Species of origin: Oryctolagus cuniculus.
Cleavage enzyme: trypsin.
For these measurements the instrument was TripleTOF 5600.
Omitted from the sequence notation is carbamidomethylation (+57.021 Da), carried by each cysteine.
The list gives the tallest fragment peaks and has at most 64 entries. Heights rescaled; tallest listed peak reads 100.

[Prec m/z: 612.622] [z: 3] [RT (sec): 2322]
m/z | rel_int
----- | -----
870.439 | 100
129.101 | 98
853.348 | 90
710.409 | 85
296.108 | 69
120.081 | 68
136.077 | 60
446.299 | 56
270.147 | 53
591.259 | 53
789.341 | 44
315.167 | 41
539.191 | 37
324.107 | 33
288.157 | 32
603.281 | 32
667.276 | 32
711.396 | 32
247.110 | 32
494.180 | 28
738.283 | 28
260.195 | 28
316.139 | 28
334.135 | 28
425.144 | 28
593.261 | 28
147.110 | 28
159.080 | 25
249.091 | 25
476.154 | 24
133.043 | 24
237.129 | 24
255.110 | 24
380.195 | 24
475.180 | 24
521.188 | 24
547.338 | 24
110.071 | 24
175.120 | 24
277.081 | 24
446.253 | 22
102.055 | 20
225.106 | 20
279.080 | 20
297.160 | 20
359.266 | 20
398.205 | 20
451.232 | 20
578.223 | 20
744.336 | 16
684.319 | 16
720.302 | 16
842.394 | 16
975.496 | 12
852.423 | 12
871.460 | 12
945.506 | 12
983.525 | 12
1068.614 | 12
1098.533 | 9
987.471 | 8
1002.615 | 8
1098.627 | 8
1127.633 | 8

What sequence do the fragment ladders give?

The precursor ion at m/z 612.622 carries charge 3+, so its neutral mass is 1834.844 Da.

y ladder, read from the C-terminal end, beginning with water plus a proton (19.018):
y1 147.110: +128.092 = K
y2 260.195: +113.085 = L/I
y3 359.266: +99.071 = V
y4 446.299: +87.033 = S
y5 547.338: +101.039 = T
y6 710.409: +163.071 = Y
y7 870.439: +160.030 = C(+57.02)
y8 983.525: +113.086 = L/I
y9 1098.533: +115.008 = D
Remainder from the last y ion to MH+: 737.32 = an open gap

b ladder, read from the N-terminal end, beginning with a proton (1.007):
b(n) 315.167: +314.160 = a mass that would fit K + W
b(n) 853.348: +538.181 = an open gap

Joining the ladders at b 315.167 and y 1098.533: 423.16 = an open gap

That gives {314.160}{423.16}DLCYTSVLK; these steps do not settle the rest. L stands for leucine or isoleucine, which have the same mass.

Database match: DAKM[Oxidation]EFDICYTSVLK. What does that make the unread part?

314.160 = DAK (calculated 314.159)
423.16 = M[Oxidation]EF (calculated 423.146)
Calculated mass 1834.848 Da; observed 1834.844 Da.

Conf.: 99%
Fragment ions: y1 147.110, y2 260.195, y3 359.266, y4 446.299, y5 547.338, y6 710.409, y7 870.439, y8 983.525, y9 1098.533, b3 315.167, b7 853.348, y1-H2O 129.101, y7-H2O 852.423, b3-H2O 297.160, b4-CH4SO 398.205, b6-H2O 720.302, b7-CH4SO 789.341, int. TSV-H2O 270.147, int. TSV 288.157, imm. E 102.055, imm. F 120.081, imm. C(cam) 133.043, imm. Y 136.077